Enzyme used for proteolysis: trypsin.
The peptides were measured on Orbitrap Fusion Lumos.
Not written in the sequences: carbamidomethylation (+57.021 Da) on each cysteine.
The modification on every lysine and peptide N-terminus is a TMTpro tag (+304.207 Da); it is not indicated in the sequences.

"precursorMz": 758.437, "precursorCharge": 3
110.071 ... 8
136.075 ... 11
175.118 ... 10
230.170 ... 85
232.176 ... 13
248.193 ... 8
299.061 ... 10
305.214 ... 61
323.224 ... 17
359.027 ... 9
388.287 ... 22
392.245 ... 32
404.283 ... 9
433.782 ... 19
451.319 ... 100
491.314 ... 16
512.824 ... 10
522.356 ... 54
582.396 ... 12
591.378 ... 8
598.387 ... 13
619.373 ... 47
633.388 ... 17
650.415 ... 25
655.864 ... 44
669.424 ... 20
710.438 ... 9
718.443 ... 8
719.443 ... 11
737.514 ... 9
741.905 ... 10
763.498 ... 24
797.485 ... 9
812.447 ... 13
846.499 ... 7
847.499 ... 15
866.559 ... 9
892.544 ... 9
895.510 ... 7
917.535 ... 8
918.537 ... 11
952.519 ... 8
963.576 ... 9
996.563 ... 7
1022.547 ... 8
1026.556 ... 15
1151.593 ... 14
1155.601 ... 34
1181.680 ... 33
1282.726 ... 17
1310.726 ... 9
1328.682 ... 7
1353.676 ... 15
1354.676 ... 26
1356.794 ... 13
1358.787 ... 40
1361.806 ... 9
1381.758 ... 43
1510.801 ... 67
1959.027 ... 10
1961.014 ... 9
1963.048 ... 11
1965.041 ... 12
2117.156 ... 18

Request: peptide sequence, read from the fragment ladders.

Precursor: m/z 758.437; charge: 3+; neutral mass: 2272.289 Da.

y series, reading in from the C-terminus, initial value water plus a proton (19.018):
y1 451.319: +432.301 = K(+304.21)
y2 522.356: +71.037 = A
y3 650.415: +128.059 = Q
y4 763.498: +113.083 = L/I
y5 892.544: +129.046 = E
y6 963.576: +71.032 = A
From the last y ion to the intact peptide (MH+): 1309.72 = residues not identified by this step

From a start of one proton (1.007), the b ions read from the N-terminal end:
b1 737.514: +736.507 = K(+304.21) with the terminal +304.21
b2 866.559: +129.045 = E
b4 1181.680: +315.121 = a gap that fits E + W (order open)
b5 1310.726: +129.046 = E
b6 1381.758: +71.032 = A
b7 1510.801: +129.043 = E

That gives KE[gap 315.121]EAELQAK; these steps do not settle the rest. Read L as L or I.

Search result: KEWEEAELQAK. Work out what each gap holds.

WE accounts for the 315.121 gap (calc. 315.122).
Peptide mass: 2272.288 Da (calculated).

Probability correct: 99%
Ions assigned:
m/z 305.214: tag ion
m/z 433.782: b2^2+
m/z 451.319: y1
m/z 522.356: y2
m/z 633.388: y3-NH3
m/z 650.415: y3
m/z 655.864: b5^2+
m/z 737.514: b1
m/z 763.498: y4
m/z 812.447: b8^2+
m/z 866.559: b2
m/z 892.544: y5
m/z 963.576: y6
m/z 1181.680: b4
m/z 1282.726: a5
m/z 1310.726: b5
m/z 1381.758: b6
m/z 1510.801: b7